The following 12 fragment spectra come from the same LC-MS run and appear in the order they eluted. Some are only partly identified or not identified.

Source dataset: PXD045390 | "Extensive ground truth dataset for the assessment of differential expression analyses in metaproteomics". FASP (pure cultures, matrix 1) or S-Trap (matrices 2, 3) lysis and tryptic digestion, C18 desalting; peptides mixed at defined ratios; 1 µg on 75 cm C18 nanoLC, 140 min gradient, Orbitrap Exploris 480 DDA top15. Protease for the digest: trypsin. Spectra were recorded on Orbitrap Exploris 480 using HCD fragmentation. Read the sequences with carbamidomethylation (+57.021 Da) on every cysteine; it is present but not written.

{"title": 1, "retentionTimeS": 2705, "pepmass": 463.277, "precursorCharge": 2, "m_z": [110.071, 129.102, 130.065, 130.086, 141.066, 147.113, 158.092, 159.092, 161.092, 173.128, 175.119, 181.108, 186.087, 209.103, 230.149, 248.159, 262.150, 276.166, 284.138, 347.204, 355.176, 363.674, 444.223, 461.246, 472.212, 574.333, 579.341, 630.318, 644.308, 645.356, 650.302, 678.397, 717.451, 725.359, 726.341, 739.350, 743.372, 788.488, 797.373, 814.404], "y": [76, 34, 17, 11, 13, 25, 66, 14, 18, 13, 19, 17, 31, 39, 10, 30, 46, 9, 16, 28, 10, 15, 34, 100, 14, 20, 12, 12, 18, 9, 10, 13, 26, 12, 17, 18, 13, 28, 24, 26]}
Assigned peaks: 147.113 y1 +K | 248.159 y2 +T | 717.451 y7 | 788.488 y8 +A | 209.103 b2 +HA | 678.397 b7 | 129.102 y1-18 | 130.086 y1-17 | 230.149 y2-18 | 181.108 a2 | 110.071 immonium H
Candidate: HALSLGVTK [99%]
Mods: none
Explained intensity: 32%
Cleavages seen: 4 of 8
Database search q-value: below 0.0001
Measured neutral mass: 924.539 Da
Probable second peptide in the scan: KDRIDDALNATR, 3+, precursor 463.25. Ions: 175.119 y1 | 276.166 y2 | 347.204 y3 | 461.246 y4 | 574.333 y5 | 743.372 b6 | 814.404 b7

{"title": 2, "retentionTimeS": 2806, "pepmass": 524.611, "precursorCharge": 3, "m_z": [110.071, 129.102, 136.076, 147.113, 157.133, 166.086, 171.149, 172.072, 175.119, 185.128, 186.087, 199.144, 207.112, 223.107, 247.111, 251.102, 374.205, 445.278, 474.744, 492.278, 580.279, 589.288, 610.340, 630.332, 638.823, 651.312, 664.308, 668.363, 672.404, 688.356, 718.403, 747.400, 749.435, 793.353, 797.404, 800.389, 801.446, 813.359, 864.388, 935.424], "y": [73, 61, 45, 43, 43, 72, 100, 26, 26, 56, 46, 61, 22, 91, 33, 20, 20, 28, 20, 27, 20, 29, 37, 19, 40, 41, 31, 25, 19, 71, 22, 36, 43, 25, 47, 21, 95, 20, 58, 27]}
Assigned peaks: 147.113 y1 +K | 718.403 y7 | 129.102 y1-18 | 110.071 immonium H
Candidate: HFIQQAEKEGLGSK [60%]
Measured neutral mass: 1570.811 Da

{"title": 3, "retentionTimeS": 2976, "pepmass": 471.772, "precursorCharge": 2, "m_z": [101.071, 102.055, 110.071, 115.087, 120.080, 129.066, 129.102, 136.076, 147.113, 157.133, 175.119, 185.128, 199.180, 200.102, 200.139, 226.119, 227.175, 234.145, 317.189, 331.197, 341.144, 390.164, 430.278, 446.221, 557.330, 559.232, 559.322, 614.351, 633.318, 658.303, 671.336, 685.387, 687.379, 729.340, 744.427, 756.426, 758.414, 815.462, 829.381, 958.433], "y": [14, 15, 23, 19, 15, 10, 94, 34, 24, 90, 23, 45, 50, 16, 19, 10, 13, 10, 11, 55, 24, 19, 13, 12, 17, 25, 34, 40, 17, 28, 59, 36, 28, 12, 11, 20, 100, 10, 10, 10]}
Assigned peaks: 175.119 y1 +R | 317.189 y3 +AA | 430.278 y4 +I | 559.322 y5 +E | 687.379 y6 +Q | 758.414 y7 +A | 185.128 b2 +AI | 157.133 a2 | 101.071 immonium Q | 102.055 immonium E
Candidate: AIAQEIAAR [99%]
Mods: none
Explained intensity: 33%
Cleavages seen: 6 of 8
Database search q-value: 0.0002
Measured neutral mass: 941.529 Da
Probable second peptide in the scan: DKDAEVAAGPEIAK, 3+, precursor 471.91. Ions: 147.113 y1 | 557.330 y5 | 559.232 b5 | 614.351 y6 | 658.303 b6 | 685.387 y7 | 729.340 b7 | 756.426 y8

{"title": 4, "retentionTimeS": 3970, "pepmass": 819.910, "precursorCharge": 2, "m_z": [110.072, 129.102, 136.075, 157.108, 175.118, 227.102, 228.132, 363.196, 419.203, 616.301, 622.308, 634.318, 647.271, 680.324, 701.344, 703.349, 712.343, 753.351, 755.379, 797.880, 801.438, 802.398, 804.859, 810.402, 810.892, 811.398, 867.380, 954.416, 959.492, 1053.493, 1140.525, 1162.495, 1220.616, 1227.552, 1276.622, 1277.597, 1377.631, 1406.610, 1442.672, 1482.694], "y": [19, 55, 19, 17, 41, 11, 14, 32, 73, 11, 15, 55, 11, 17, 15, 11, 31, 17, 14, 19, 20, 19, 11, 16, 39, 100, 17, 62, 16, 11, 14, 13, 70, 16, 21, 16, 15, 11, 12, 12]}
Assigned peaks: 175.118 y1 +R | 363.196 y3 +TS | 680.324 y6 +STE | 1220.616 y11 | 1482.694 y13 +FD | 419.203 b3 +RFD | 959.492 b8 | 1276.622 b11 +STE | 157.108 y1-18 | 810.892 precursor-18(2+) | 811.398 precursor-17(2+) | 228.132 int. IN
Candidate: RFDAINLESTETSR [90%]
Mods: none
Explained intensity: 45%
Cleavages seen: 5 of 13
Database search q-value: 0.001
Measured neutral mass: 1637.805 Da

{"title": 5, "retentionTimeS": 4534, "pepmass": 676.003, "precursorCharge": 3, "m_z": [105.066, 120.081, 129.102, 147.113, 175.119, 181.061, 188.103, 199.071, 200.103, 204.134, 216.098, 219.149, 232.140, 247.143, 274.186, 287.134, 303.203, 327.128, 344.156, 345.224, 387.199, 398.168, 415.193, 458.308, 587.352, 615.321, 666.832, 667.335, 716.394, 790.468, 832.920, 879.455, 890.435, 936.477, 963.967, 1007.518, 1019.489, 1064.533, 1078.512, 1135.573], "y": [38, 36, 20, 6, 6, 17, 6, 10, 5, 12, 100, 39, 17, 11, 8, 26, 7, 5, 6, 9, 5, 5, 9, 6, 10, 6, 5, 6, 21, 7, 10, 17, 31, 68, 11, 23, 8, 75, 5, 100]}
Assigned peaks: 147.113 y1 +K | 204.134 y2 +G | 303.203 y3 +V | 790.468 y8 | 832.920 y17(2+) | 890.435 y18(2+) +D | 963.967 y19(2+) +F | 247.143 b2 +VF | 129.102 y1-18 | 219.149 a2 | 120.081 immonium F
Candidate: VFDGSDDGDKSLATTTIVGK [90%]
Mods: none
Explained intensity: 23%
Cleavages seen: 7 of 19
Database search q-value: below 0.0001
Measured neutral mass: 2024.987 Da
Probable second peptide in the scan: SQAGAGYEELLGR, 2+, precursor 675.84. Ions: 175.119 y1 | 216.098 b2 | 232.140 y2 | 287.134 b3 | 344.156 b4 | 345.224 y3 | 415.193 b5 | 458.308 y4 | 587.352 y5 | 716.394 y6 | 879.455 y7 | 936.477 y8 | 1007.518 y9 | 1064.533 y10 | 1135.573 y11

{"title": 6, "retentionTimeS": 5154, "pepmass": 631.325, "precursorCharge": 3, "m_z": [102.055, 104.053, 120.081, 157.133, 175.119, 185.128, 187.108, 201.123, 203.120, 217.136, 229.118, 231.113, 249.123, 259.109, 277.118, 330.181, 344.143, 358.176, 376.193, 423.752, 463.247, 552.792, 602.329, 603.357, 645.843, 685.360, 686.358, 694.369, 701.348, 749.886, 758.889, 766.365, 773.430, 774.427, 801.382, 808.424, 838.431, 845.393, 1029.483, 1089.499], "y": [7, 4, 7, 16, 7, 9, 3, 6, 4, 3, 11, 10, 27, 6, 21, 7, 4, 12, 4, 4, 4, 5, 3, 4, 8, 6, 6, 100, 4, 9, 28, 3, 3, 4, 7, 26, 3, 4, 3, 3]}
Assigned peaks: 175.119 y1 +R | 603.357 y5 | 423.752 y7(2+) +SR | 552.792 y9(2+) +EE | 602.329 y10(2+) +V | 645.843 y11(2+) +S | 694.369 y12(2+) +P | 758.889 y13(2+) +E | 808.424 y14(2+) +V | 277.118 b2 +EF | 685.360 y12-18(2+) | 749.886 y13-18(2+) | 259.109 b2-18 | 358.176 b3-18 | 102.055 a1 | 249.123 a2 | 157.133 int. AL-28 | 185.128 int. AL | 187.108 int. SV | 201.123 int. VE-28 | 229.118 int. VE | 120.081 immonium F
Candidate: EFVEPSVEESRPALFR [99%]
Mods: none
Explained intensity: 80%
Cleavages seen: 9 of 15
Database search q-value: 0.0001
Measured neutral mass: 1890.953 Da

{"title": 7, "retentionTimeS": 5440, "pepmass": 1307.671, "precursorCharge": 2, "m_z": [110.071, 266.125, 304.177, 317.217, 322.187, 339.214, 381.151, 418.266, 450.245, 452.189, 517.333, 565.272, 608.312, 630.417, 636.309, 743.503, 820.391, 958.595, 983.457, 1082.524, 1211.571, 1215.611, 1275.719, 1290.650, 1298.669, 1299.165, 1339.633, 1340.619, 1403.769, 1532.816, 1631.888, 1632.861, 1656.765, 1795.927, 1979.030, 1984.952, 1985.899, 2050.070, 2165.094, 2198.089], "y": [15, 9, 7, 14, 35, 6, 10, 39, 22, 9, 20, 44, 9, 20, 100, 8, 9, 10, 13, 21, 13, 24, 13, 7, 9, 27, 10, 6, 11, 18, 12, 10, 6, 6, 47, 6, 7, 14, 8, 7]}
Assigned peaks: 317.217 y3 +GIK | 418.266 y4 +T | 517.333 y5 +V | 630.417 y6 +L | 743.503 y7 +I | 958.595 y9 +SQ | 1275.719 y12 +STE | 1403.769 y13 +Q | 1532.816 y14 +E | 1631.888 y15 +V | 1979.030 y18 +PSY | 2050.070 y19 +A | 2165.094 y20 +D | 1215.611 y22(2+) +HQ | 322.187 b3 +AIH | 450.245 b4 +Q | 565.272 b5 +D | 636.309 b6 +A | 820.391 b8 +PS | 983.457 b9 +Y | 1082.524 b10 +V | 1211.571 b11 +E | 1339.633 b12 +Q | 304.177 b3-18 | 608.312 a6 | 1298.669 precursor-18(2+) | 1299.165 precursor-17(2+) | 266.125 int. HQ | 381.151 int. HQD | 452.189 int. HQDA | 110.071 immonium H
Candidate: AIHQDAPSYVEQSTESQILVTGIK [99%]
Mods: none
Explained intensity: 91%
Cleavages seen: 16 of 23
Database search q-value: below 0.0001
Measured neutral mass: 2613.327 Da

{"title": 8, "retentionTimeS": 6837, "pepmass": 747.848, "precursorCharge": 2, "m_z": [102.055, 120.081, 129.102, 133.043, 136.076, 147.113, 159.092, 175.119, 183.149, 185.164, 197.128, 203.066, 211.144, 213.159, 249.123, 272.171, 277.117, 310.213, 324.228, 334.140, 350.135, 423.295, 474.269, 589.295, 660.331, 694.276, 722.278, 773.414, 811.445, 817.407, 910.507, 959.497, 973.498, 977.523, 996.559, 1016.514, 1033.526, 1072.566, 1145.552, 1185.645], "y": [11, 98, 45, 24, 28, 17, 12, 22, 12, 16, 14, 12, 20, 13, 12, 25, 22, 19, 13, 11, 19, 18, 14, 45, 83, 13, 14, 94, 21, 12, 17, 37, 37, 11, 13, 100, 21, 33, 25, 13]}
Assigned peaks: 175.119 y1 +R | 474.269 y4 +DLA | 589.295 y5 +D | 660.331 y6 +A | 773.414 y7 +I | 959.497 y8 +W | 1016.514 y9 +G | 1145.552 y10 +E | 203.066 b2 +SD | 350.135 b3 +F | 722.278 b6 +EGW | 249.123 int. FE-28 | 277.117 int. FE | 334.140 int. FEG | 102.055 immonium E | 120.081 immonium F | 159.092 immonium W
Candidate: SDFEGWIADDLAR [99%]
Mods: none
Explained intensity: 58%
Cleavages seen: 9 of 12
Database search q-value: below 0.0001
Measured neutral mass: 1493.681 Da
Probable second peptide in the scan: VPLIVGVIDPTTDR, 2+, precursor 747.93. Ions: 197.128 b2 | 310.213 b3 | 423.295 b4 | 817.407 y7 | 973.498 y9 | 1072.566 y10 | 1185.645 y11

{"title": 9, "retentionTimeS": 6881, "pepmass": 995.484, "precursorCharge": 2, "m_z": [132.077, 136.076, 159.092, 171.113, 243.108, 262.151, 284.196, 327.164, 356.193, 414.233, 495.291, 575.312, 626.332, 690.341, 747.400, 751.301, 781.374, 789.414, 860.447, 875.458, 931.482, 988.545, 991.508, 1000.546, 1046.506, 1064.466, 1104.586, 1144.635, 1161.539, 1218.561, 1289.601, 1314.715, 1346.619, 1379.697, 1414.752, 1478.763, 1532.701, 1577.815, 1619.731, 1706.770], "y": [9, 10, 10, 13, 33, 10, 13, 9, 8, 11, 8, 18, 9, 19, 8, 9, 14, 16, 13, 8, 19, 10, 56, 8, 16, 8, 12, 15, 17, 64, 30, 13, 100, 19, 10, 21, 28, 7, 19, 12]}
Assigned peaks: 262.151 y2 +SR | 575.312 y5 +EAL | 690.341 y6 +D | 789.414 y7 +V | 860.447 y8 +A | 931.482 y9 +A | 1046.506 y10 +D | 1161.539 y11 +D | 1218.561 y12 +G | 1289.601 y13 +A | 1346.619 y14 +G | 1532.701 y15 +W | 1619.731 y16 +S | 1706.770 y17 +S | 171.113 b2 +GL | 284.196 b3 +L | 626.332 b6-18 | 159.092 immonium W
Candidate: GLLSSWGAGDDAAVDEALSR [99%]
Mods: none
Explained intensity: 58%
Cleavages seen: 15 of 19
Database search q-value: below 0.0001
Measured neutral mass: 1988.953 Da
Probable second peptide in the scan: LGATAVVM[Oxidation]QLPIGAETEFK, 2+, precursor 996.03. Ions: 414.233 b5 | 781.374 y7 | 991.508 y9 | 1000.546 b10 | 1104.586 y10 | 1379.697 y12 | 1478.763 y13 | 1577.815 y14

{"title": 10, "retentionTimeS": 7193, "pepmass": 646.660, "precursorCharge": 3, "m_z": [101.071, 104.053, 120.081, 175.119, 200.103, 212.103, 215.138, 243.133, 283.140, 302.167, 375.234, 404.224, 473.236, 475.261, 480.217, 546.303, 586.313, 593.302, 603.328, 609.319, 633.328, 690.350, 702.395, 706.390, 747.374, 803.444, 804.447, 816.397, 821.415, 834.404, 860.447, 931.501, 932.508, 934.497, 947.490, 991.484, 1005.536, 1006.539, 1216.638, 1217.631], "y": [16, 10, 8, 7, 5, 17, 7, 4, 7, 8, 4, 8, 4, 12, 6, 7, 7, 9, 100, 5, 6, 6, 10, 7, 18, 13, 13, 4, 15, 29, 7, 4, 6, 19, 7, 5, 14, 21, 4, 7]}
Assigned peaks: 175.119 y1 +R | 404.224 y4 +SAA | 475.261 y5 +A | 546.303 y6 +A | 633.328 y7 +S | 690.350 y8 +G | 747.374 y9 +G | 834.404 y10 +S | 947.490 y11 +L | 243.133 b2 +EL | 860.447 b7 | 991.484 b8 +M | 816.397 y10-18 | 473.236 b4-18 | 215.138 a2 | 101.071 immonium Q | 104.053 immonium M | 120.081 immonium F
Candidate: ELTFLQQMLSGGSAASAAR [99%]
Mods: none
Explained intensity: 35%
Cleavages seen: 11 of 18
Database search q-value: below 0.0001
Measured neutral mass: 1936.958 Da

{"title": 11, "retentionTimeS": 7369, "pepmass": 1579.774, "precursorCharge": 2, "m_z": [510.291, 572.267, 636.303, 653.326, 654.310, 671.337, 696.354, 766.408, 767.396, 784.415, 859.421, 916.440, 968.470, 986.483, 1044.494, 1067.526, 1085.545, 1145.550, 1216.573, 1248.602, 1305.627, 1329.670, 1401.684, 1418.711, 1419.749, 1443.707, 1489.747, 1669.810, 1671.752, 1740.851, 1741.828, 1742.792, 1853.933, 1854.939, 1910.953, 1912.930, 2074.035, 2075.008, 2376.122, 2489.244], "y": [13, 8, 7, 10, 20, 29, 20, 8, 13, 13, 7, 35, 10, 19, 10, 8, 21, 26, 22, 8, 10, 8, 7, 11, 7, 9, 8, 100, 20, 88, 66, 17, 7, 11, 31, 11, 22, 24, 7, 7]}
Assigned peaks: 510.291 y4 | 696.354 y6 +GE | 859.421 y7 +Y | 916.440 y8 +G | 1044.494 y9 +Q | 1145.550 y10 +T | 1216.573 y11 +A | 1329.670 y12 +L | 1443.707 y13 +N | 1669.810 y15 +PE | 1740.851 y16 +A | 1853.933 y17 +I | 1910.953 y18 +G | 2074.035 y19 +Y | 572.267 b6 | 671.337 b7 +V | 784.415 b8 +L | 986.483 b10 +SD | 1085.545 b11 +V | 1248.602 b12 +Y | 1305.627 b13 +G | 1418.711 b14 +I | 1489.747 b15 +A | 653.326 b7-18 | 654.310 b7-17 | 766.408 b8-18 | 767.396 b8-17 | 968.470 b10-18 | 1067.526 b11-18 | 1401.684 b14-17 | 1854.939 y17 isotope
Candidate: AESVANVLSDVYGIAPENLATQGYGESYLK [99%]
Mods: none
Explained intensity: 79%
Cleavages seen: 18 of 29
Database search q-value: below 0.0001
Measured neutral mass: 3157.533 Da

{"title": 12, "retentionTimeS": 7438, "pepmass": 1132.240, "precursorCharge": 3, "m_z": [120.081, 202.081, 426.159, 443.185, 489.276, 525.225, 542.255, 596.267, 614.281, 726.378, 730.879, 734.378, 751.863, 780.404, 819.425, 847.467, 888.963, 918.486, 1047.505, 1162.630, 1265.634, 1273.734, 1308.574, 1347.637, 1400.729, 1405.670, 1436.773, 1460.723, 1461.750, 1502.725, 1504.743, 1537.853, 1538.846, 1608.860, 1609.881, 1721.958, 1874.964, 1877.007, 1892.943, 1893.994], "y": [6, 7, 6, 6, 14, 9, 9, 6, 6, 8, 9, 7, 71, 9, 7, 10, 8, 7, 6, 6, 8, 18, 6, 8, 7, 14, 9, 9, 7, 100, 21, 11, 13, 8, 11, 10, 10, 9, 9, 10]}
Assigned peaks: 489.276 y4 | 1047.505 y10 | 1405.670 y13 +PNF | 1502.725 y14 +P | 751.863 y14(2+) | 202.081 b2 +NS | 614.281 b6 | 1347.637 b13 | 1460.723 b14 +I | 730.879 b14(2+) | 780.404 b15(2+) +V | 1892.943 b18 +FSV | 596.267 b6-18 | 1874.964 b18-18 | 120.081 immonium F
Candidate: NSDPSLPASHLVEIVFSVPPNFEGGSIDSVQR [90%]
Mods: none
Explained intensity: 55%
Cleavages seen: 9 of 31
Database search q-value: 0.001
Measured neutral mass: 3393.698 Da
Probable second peptide in the scan: QADGAVLATYGETVVLATVVSAK, 2+, precursor 1132.11. Ions: 443.185 b5 | 542.255 b6 | 726.378 b8 | 1273.734 y13 | 1721.958 y17